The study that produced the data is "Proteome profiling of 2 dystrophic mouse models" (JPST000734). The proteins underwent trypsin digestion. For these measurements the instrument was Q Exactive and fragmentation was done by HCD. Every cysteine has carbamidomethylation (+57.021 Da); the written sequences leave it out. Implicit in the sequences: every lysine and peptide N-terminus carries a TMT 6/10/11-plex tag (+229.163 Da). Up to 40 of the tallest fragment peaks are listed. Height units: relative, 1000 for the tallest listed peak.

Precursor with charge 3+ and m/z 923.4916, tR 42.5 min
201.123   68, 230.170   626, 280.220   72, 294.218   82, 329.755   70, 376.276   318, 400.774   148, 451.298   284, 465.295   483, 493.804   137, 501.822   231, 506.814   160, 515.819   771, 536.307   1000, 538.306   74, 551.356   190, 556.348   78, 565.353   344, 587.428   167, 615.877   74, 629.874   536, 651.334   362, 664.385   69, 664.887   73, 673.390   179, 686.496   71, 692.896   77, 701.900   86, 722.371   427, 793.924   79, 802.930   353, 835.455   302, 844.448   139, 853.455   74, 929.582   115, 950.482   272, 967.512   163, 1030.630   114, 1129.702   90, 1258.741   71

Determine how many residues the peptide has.
The peptide has 19 residues.

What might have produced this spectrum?
1. KVNETVESGSDTLDLADCK (almost certain, 99%)

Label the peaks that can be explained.
y1 = 376.276; y2 = 536.307; y3 = 651.334; y4 = 722.371; y5 = 835.455; y6 = 950.482; b1 = 587.428; b1(2+) = 294.218; b2 = 686.496; b3(2+) = 400.774; b4 = 929.582; b4(2+) = 465.295; b5 = 1030.630; b5(2+) = 515.819; b6 = 1129.702; b6(2+) = 565.353; b7 = 1258.741; b7(2+) = 629.874; b8(2+) = 673.390; b9(2+) = 701.900; b11(2+) = 802.930; b12(2+) = 853.455; b14(2+) = 967.512; b5-H2O(2+) = 506.814; b6-H2O(2+) = 556.348; b8-H2O(2+) = 664.385; b9-H2O(2+) = 692.896; b11-H2O(2+) = 793.924; b12-H2O(2+) = 844.448; int. TV = 201.123; intact tag = 230.170; b8-H2O(2+) 13C = 664.887

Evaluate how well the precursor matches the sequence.
The mass error is +0.4 ppm, as the calculated m/z is 923.4912.

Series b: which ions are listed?
b1, b2, b3, b4, b5, b6, b7, b8, b9, b11, b12 and b14.

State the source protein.
Leucine-rich repeat-containing protein 20 (Lrrc20, Q8CI70), residues 15 to 33.

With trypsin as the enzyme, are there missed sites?
The sequence shows 1: after K1.